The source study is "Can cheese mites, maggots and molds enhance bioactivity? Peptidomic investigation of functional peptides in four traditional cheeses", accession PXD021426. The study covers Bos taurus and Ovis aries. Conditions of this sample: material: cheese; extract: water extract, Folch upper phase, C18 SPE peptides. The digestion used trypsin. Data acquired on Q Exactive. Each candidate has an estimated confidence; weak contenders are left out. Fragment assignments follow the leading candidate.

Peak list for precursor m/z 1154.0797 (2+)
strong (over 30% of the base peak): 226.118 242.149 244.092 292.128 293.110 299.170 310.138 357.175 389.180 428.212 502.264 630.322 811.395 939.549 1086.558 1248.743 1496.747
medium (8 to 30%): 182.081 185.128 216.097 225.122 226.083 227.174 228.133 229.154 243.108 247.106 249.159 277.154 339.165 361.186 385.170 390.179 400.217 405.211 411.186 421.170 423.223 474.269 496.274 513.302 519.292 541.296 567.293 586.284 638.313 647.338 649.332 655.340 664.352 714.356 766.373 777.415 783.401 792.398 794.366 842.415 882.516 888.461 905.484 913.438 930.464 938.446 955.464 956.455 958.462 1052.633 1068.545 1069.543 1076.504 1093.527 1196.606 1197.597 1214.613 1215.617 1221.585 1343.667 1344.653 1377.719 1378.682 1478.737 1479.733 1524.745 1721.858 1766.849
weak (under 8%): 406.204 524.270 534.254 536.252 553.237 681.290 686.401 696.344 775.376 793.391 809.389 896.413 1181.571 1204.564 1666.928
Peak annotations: {"292.128": "y2-18", "428.212": "b4", "811.395": "y6", "389.180": "internal PQY", "1496.747": "b12", "293.110": "y2-17", "502.264": "internal PQYL", "630.322": "internal PQYLQ", "310.138": "y2", "299.170": "b3", "357.175": "internal LNE", "1086.558": "y8", "958.462": "y7", "930.464": "b8", "913.438": "b8-17", "390.179": "internal NQF", "783.401": "b7", "541.296": "b5", "405.211": "y3-18", "1479.733": "b12-17", "766.373": "b7-17", "411.186": "b4-17", "400.217": "a4", "1766.849": "y13", "1197.597": "y9-17", "1478.737": "b12-18", "185.128": "b2", "794.366": "y6-17", "513.302": "a5", "1215.617": "y9 isotope", "567.293": "internal FYQK", "1524.745": "y11", "1093.527": "b9", "1221.585": "b10", "1214.613": "y9", "1076.504": "b9-17", "655.340": "b6", "339.165": "internal LNE-18", "638.313": "b6-17", "182.081": "y1", "1721.858": "b14", "423.223": "y3", "586.284": "y4", "524.270": "b5-17", "536.252": "internal FPQY", "1204.564": "b10-17", "553.237": "internal NQFY"}
Leading candidate: ALNEINQFYQKFPQYLQY
Certainty: 99%
Lower-ranked matches: none
Molecular formula: C110H155N25O30
Monoisotopic mass: 2306.1372 Da
Precursor mass error: +3.3 ppm
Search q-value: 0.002